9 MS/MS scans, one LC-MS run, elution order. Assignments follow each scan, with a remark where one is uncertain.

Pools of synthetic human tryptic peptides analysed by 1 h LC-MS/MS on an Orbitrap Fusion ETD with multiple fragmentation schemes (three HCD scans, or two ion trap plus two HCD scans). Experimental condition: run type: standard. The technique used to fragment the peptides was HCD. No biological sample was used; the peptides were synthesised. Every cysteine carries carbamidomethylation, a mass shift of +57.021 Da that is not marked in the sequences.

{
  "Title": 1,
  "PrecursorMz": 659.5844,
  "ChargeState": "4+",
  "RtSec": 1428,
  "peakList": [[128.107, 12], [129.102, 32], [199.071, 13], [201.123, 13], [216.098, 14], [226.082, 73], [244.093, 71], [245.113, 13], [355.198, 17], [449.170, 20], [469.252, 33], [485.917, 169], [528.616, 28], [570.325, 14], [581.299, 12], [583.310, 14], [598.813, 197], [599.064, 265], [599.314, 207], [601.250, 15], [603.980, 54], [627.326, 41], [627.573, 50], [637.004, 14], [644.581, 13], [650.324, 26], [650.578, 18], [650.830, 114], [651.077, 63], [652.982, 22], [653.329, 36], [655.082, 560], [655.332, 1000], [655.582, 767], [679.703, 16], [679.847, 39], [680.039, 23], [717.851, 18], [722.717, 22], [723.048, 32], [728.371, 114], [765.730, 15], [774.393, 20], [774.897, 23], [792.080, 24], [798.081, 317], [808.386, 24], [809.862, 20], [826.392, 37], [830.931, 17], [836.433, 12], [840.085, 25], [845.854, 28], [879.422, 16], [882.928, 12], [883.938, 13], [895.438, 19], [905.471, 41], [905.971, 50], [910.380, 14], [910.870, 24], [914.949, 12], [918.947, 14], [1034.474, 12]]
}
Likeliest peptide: ENPEEKVPEKPPTPKESPHFYR [high]
Chemical formula: C119H179N31O37
Cleavages seen: 10 of 21
Residues whose order the peaks leave open: P8-E9, P12-R22
Peak assignments:
- 216.098: a2
- 226.082: b2-H2O
- 244.093: b2
- 355.198: internal PEK
- 485.917: y12 3+
- 528.616: y13 3+
- 583.310: internal PEEKV
- 598.813: y20 4+
- 599.064: y20 4+ iso1
- 599.314: y20 4+ iso2
- 603.980: y15 3+
- 627.326: y21 4+
- 627.573: y21 4+ iso1
- 637.004: y16 3+
- 655.082: precursor-H2O 4+
- 655.332: precursor-NH3 4+
- 655.582: precursor-NH3 4+ iso1
- 679.703: y17 3+
- 679.847: y11 2+
- 680.039: y17 3+ iso1
- 722.717: y18 3+
- 723.048: y18 3+ iso1
- 728.371: y12 2+
- 765.730: y19 3+
- 798.081: y20 3+
- 808.386: b7-H2O
- 826.392: b7
- 905.471: y15 2+
- 905.971: y15 2+ iso1
- 1034.474: b9-H2O

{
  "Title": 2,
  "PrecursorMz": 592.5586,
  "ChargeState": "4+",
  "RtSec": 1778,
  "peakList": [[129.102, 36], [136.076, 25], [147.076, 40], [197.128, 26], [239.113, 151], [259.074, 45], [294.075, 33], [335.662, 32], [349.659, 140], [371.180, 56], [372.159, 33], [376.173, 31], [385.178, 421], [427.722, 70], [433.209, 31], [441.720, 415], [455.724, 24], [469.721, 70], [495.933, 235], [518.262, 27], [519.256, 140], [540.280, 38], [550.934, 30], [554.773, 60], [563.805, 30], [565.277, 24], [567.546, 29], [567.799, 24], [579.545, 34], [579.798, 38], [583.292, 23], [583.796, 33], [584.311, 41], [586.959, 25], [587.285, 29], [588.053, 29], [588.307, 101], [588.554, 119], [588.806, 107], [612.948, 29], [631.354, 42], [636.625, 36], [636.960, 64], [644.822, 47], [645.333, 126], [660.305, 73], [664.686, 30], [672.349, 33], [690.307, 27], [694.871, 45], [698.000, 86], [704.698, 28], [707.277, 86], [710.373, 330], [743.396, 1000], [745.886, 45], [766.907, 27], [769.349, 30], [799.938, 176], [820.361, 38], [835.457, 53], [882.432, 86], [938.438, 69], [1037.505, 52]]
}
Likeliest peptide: THHANHALPVYVFTRPTYSR [high]
Chemical formula: C108H159N33O28
Cleavages seen: 8 of 19
Residues whose order the peaks leave open: T1-H2, A4-H6, V12-R20
Peak assignments:
- 136.076: imm(Y)
- 197.128: internal PV
- 239.113: b2
- 349.659: b6 2+
- 376.173: b3
- 385.178: b7 2+
- 433.209: b8-NH3 2+
- 441.720: b8 2+
- 495.933: y12 3+
- 563.805: y9 2+
- 588.053: precursor-H2O 4+
- 588.307: precursor-NH3 4+
- 588.554: precursor-NH3 4+ iso1
- 588.806: precursor-NH3 4+ iso2
- 645.333: y10 2+
- 664.686: y17 3+
- 694.871: y11 2+
- 710.373: y18 3+
- 743.396: y12 2+
- 769.349: b7
- 799.938: y13 2+
- 835.457: y14 2+
- 882.432: b8

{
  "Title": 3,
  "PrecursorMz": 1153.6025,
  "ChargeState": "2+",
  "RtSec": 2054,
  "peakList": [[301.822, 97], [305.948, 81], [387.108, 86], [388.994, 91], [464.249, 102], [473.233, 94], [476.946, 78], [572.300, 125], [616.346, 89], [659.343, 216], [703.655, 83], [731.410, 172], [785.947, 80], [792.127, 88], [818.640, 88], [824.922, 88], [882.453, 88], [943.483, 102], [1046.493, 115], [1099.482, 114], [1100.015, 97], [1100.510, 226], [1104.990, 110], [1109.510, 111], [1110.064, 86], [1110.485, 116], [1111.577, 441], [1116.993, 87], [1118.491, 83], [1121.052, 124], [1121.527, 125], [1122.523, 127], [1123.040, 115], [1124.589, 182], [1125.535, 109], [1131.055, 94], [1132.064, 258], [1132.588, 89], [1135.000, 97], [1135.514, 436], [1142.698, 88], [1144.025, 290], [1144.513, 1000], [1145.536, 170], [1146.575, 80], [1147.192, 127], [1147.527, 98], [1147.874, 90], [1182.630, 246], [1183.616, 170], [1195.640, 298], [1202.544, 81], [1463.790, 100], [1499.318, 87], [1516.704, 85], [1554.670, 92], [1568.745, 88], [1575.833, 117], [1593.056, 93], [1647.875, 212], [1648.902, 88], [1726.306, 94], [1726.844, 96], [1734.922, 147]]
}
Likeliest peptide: TKQDVSPSPALAPAPDSVEQLR [high]
Chemical formula: C99H164N28O35
Cleavages seen: 8 of 21
Residues whose order the peaks leave open: T1-D4, P7-S8, P9-L11, P13-A14, P15-D16, S17-R22
Peak assignments:
- 473.233: b4
- 572.300: b5
- 659.343: b6
- 731.410: y6
- 943.483: y8
- 1111.577: y10
- 1124.589: b11
- 1182.630: y11
- 1195.640: b12
- 1463.790: y14
- 1647.875: y16
- 1734.922: y17

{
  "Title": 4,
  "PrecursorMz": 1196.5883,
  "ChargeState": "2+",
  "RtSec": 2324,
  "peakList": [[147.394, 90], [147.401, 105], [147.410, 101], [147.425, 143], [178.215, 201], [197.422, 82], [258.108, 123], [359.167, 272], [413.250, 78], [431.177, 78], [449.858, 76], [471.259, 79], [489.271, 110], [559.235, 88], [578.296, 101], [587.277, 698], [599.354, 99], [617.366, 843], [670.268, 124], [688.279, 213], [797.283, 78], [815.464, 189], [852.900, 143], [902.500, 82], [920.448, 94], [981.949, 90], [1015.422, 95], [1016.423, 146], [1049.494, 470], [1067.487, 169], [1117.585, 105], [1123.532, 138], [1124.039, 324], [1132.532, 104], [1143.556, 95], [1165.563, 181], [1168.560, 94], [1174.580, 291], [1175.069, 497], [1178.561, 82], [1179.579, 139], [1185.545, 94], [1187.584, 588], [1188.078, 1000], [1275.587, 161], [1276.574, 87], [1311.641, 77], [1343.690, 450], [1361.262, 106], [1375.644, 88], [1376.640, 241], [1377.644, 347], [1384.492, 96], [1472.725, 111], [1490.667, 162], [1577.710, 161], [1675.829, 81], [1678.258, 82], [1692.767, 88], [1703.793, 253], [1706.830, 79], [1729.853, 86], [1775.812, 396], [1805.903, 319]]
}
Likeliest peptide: RSDLDLGYEPEGSASPTPPYLK [high]
Chemical formula: C106H162N26O37
Cleavages seen: 9 of 21
Residues whose order the peaks leave open: R1-D3, L4-D5, L6-Y8, P10-E11, G12-A14, P16-T17, P18-L21
Peak assignments:
- 359.167: b3
- 431.177: internal SDLD
- 471.259: internal PPYL
- 587.277: b5
- 617.366: y5
- 815.464: y7
- 902.500: y8
- 920.448: b8
- 1049.494: b9
- 1117.585: y11
- 1123.532: b21 2+
- 1124.039: b21 2+ iso1
- 1187.584: precursor-H2O 2+
- 1188.078: precursor-NH3 2+
- 1275.587: b11
- 1343.690: y13
- 1472.725: y14
- 1490.667: b14
- 1577.710: b15
- 1775.812: b17
- 1805.903: y17

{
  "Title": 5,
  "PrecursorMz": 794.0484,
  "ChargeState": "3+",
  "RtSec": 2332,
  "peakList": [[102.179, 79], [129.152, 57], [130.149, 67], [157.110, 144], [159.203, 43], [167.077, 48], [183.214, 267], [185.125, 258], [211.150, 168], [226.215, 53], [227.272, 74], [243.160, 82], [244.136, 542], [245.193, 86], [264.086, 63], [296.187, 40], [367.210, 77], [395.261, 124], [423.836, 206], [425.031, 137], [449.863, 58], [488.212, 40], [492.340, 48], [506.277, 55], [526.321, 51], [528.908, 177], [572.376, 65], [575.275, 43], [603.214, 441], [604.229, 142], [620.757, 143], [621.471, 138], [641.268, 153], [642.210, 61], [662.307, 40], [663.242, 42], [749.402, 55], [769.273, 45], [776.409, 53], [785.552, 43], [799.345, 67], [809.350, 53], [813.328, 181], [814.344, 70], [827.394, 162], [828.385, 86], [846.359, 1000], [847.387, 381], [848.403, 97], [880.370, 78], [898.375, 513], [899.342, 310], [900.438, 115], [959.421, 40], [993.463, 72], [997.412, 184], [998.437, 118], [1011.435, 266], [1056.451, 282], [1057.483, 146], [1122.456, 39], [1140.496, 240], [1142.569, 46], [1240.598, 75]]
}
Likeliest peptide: SSLHTDWALEPSPLPSSSEDPK [low]
Peak assignments:
- 575.275: y5
- 662.307: y6
- 809.350: b7-H2O
- 828.385: y8-H2O
- 993.463: b9-H2O
- 1240.598: y12

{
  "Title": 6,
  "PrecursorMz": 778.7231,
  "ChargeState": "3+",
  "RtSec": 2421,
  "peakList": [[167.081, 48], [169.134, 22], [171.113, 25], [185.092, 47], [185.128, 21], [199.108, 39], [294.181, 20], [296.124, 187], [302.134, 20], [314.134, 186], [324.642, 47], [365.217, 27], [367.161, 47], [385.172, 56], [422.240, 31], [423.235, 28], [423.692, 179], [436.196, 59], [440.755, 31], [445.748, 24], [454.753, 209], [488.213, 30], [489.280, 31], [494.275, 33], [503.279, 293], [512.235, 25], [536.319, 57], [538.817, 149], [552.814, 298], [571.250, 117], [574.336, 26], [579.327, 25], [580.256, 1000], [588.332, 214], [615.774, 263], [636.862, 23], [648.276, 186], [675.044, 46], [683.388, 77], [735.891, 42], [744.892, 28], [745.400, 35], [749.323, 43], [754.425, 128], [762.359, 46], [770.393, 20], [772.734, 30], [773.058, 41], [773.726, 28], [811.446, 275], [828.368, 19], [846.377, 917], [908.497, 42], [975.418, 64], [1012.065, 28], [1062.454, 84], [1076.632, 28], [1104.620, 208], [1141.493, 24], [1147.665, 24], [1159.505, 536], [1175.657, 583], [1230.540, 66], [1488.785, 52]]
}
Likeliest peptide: TALHLFAGPPVAPSEPTPDTCR [very high]
Chemical formula: C103H160N28O32S
Cleavages seen: 15 of 21
Residues whose order the peaks leave open: T1-H4, P18-D19, T20-R22
Peak assignments:
- 167.081: internal PS-H2O
- 171.113: internal VA
- 185.092: internal PS
- 185.128: internal AL
- 199.108: internal PT
- 294.181: internal PPV
- 296.124: internal PSE-H2O
- 314.134: internal PSE
- 324.642: y5 2+
- 365.217: internal PPVA
- 385.172: internal APSE
- 423.235: b4
- 423.692: y7 2+
- 436.196: y3
- 445.748: b9-H2O 2+
- 454.753: b9 2+
- 488.213: y8 2+
- 494.275: b10-H2O 2+
- 503.279: b10 2+
- 512.235: internal PSEPT
- 536.319: b5
- 552.814: b11 2+
- 571.250: y10-H2O 2+
- 579.327: b12-H2O 2+
- 580.256: y10 2+
- 588.332: b12 2+
- 615.774: y11 2+
- 636.862: b13 2+
- 648.276: y5
- 683.388: b6
- 735.891: b15-H2O 2+
- 744.892: b15 2+
- 745.400: b15 2+ iso1
- 749.323: y6
- 754.425: b7
- 762.359: y14 2+
- 811.446: b8
- 828.368: y7-H2O
- 846.377: y7
- 908.497: b9
- 975.418: y8
- 1062.454: y9
- 1076.632: a11
- 1104.620: b11
- 1141.493: y10-H2O
- 1147.665: a12
- 1159.505: y10
- 1175.657: b12
- 1230.540: y11
- 1488.785: b15

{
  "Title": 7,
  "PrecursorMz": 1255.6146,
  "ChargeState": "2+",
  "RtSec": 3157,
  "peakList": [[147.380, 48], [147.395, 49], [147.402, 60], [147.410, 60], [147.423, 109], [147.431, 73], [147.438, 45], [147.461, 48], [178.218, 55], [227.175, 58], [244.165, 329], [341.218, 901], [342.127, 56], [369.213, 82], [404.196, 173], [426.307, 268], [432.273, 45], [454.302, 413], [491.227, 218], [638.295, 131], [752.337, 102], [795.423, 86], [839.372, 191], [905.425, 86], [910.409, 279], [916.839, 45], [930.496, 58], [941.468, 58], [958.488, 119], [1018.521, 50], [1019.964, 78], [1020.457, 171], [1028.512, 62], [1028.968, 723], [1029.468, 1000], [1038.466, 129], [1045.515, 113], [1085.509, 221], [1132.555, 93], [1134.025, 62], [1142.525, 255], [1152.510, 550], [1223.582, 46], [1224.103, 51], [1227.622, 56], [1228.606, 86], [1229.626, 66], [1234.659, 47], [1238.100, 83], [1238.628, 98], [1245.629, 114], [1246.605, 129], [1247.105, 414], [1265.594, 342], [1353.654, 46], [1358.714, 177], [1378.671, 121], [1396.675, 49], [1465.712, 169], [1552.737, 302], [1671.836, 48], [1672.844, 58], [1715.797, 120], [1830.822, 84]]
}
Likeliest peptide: LINLPEDYSSLINQASNFSCPK [very high]
Chemical formula: C110H172N28O37S
Cleavages seen: 18 of 21
Residues whose order the peaks leave open: P5-E6, P21-K22
Peak assignments:
- 227.175: b2
- 244.165: y2
- 341.218: b3
- 342.127: internal PED
- 404.196: y3
- 426.307: a4
- 454.302: b4
- 491.227: y4
- 638.295: y5
- 752.337: y6
- 795.423: b7
- 839.372: y7
- 910.409: y8
- 930.496: a8
- 941.468: b8-NH3
- 958.488: b8
- 1019.964: y18-H2O 2+
- 1020.457: y9-H2O
- 1028.968: y18 2+
- 1029.468: y18 2+ iso1
- 1038.466: y9
- 1045.515: b9
- 1085.509: y19 2+
- 1132.555: b10
- 1134.025: y20-NH3 2+
- 1142.525: y20 2+
- 1152.510: y10
- 1227.622: b11-H2O
- 1228.606: b11-NH3
- 1245.629: b11
- 1246.605: precursor-H2O 2+
- 1247.105: precursor-NH3 2+
- 1265.594: y11
- 1358.714: b12
- 1378.671: y12
- 1465.712: y13
- 1552.737: y14
- 1715.797: y15
- 1830.822: y16

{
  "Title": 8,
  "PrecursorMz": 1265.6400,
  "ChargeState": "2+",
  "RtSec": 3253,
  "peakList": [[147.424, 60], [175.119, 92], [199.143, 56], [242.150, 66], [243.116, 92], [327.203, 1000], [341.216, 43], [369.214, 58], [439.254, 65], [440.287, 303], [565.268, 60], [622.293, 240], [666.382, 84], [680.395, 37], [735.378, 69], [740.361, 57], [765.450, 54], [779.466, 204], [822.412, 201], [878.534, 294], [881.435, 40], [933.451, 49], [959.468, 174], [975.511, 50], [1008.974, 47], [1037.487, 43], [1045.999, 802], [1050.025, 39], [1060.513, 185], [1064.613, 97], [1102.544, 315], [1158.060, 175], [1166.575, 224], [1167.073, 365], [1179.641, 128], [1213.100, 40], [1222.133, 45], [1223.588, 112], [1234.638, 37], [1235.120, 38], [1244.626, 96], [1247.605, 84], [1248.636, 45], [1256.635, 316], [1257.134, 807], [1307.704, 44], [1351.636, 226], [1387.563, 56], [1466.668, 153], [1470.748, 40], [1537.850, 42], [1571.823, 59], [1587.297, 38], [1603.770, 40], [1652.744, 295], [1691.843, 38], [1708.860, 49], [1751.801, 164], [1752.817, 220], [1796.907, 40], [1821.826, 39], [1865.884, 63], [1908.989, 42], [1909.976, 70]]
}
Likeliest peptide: VVQLPEIVWDQYTHSLGNFER [very high]
Chemical formula: C116H172N30O34
Cleavages seen: 16 of 20
Residues whose order the peaks leave open: P5-E6, N18-E20
Peak assignments:
- 175.119: y1
- 199.143: b2
- 242.150: internal QL
- 327.203: b3
- 341.216: internal VQL
- 439.254: internal PEIV
- 440.287: b4
- 565.268: y4
- 622.293: y5
- 666.382: b6
- 735.378: y6
- 740.361: internal PEIVWD
- 779.466: b7
- 822.412: y7
- 878.534: b8
- 959.468: y8
- 1037.487: y17-NH3 2+
- 1045.999: y17 2+
- 1060.513: y9
- 1064.613: b9
- 1102.544: y18 2+
- 1158.060: y19-NH3 2+
- 1166.575: y19 2+
- 1167.073: y19 2+ iso1
- 1179.641: b10
- 1223.588: y10
- 1256.635: precursor-H2O 2+
- 1257.134: precursor-NH3 2+
- 1307.704: b11
- 1351.636: y11
- 1466.668: y12
- 1470.748: b12
- 1571.823: b13
- 1652.744: y13
- 1691.843: b14-NH3
- 1708.860: b14
- 1751.801: y14
- 1752.817: y14 iso1
- 1908.989: b16

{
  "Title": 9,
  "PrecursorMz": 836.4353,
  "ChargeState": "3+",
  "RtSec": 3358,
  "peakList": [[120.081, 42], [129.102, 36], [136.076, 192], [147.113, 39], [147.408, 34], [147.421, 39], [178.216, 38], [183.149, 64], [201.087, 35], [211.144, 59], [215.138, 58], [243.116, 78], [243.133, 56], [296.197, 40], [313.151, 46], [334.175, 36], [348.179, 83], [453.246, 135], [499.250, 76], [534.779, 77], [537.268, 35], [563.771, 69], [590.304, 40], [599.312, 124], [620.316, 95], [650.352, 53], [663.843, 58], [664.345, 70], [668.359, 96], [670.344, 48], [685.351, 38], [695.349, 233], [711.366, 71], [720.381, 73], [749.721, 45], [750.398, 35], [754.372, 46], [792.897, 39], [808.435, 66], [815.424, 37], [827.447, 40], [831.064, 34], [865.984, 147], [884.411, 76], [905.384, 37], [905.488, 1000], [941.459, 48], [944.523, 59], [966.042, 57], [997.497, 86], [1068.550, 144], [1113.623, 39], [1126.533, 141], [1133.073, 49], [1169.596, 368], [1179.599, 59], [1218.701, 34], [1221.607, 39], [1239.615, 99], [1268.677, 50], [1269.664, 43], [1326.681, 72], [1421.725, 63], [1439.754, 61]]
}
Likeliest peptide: ELPSQLSGEGQLVTYPLPFEFR [high]
Chemical formula: C116H175N27O35
Cleavages seen: 10 of 21
Residues whose order the peaks leave open: E1-L2, P3-L6, S7-E9, G10-Q11, P18-R22
Peak assignments:
- 120.081: imm(F)
- 136.076: imm(Y)
- 183.149: internal LP-CO
- 211.144: internal LP
- 215.138: a2
- 243.133: b2
- 313.151: internal PSQ
- 348.179: y5 2+
- 453.246: y7 2+
- 534.779: y8 2+
- 537.268: b5-H2O
- 650.352: b6-H2O
- 668.359: b6
- 695.349: y5
- 808.435: y6
- 905.488: y7
- 941.459: b9
- 1068.550: y8
- 1126.533: b11
- 1133.073: y20 2+
- 1169.596: y9
- 1221.607: b12-H2O
- 1239.615: b12
- 1268.677: y10
- 1421.725: b14-H2O